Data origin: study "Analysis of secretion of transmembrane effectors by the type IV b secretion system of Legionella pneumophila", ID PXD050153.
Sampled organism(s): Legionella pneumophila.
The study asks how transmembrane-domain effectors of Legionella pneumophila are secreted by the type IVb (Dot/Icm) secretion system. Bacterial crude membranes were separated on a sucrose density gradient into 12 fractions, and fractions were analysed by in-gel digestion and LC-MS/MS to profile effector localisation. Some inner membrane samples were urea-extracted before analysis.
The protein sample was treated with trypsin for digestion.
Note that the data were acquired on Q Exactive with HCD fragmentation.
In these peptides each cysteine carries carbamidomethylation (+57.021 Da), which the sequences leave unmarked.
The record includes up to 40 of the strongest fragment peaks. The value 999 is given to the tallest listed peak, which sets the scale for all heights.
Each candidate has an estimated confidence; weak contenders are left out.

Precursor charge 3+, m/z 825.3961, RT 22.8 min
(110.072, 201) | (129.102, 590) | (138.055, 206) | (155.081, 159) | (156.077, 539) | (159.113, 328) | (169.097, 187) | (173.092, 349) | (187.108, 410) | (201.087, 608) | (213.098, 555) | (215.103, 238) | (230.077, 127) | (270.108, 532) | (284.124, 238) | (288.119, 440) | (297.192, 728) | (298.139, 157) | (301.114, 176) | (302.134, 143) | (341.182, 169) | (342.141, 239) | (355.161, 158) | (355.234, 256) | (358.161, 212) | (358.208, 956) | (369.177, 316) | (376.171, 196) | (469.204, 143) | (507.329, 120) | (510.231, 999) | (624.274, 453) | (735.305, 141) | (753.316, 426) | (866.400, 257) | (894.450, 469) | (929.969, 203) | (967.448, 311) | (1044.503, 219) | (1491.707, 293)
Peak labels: 156.08 -> y1 | 213.10 -> y2 | 342.14 -> y3 | 510.23 -> y5 | 624.27 -> y6 | 753.32 -> y7 | 866.40 -> y8 | 967.45 -> y9 | 894.45 -> y17++ | 929.97 -> y18++ | 1044.50 -> y20++ | 201.09 -> b2 | 288.12 -> b3 | 735.31 -> y7-H2O | 270.11 -> b3-H2O | 369.18 -> b4-H2O | 173.09 -> a2 | 159.11 -> int. SV-CO | 169.10 -> int. AP | 187.11 -> int. SV | 230.08 -> int. ND | 284.12 -> int. DAP | 298.14 -> int. PAE | 301.11 -> int. NDA | 355.16 -> int. PAEG | 110.07 -> imm(H)
Potential peptides:
1. AESVNDAPVKPVNGETIENPAEGH: 99%
Mods: none
Calculated mass: 2473.1721 Da
Precursor error: -2.3 ppm
Share of listed intensity explained: 67%
Bonds covered: 13 of 23
Protein match: ATP-dependent zinc metalloprotease FtsH (ftsH, A0AAN5R5P2)
Position in protein: 613-636
Taxon: Legionella pneumophila
Stretches of unproven order: A1-E2, N5-D6, P8-E15, P20-A21